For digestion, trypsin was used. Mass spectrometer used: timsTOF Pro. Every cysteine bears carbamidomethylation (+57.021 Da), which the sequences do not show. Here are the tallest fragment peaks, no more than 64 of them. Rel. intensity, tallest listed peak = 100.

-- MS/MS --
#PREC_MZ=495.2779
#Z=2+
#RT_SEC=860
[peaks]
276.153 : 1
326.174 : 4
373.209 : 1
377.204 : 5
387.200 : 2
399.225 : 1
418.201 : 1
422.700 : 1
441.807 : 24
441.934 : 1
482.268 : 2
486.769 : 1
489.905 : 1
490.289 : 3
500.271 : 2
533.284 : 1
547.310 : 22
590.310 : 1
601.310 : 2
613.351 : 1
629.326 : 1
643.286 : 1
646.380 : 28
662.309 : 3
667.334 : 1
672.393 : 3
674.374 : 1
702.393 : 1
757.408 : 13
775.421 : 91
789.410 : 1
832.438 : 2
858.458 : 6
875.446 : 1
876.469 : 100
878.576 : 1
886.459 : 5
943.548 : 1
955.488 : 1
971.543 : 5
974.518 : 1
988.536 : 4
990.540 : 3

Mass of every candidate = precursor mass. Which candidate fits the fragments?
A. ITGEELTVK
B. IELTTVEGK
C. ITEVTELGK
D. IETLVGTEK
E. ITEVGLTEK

Candidate E, ITEVGLTEK.

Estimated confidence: 0.99
Fragment assignments:
ion	m/z
y2	276.153
y3	377.204
y4	490.289
y5	547.310
y6	646.380
y7	775.421
y8	876.469
b5	500.271
b6	613.351
y7-H2O	757.408
y8-H2O	858.458
b3-H2O	326.174
b5-H2O	482.268
parent-NH3++	486.769
int EVGL	399.225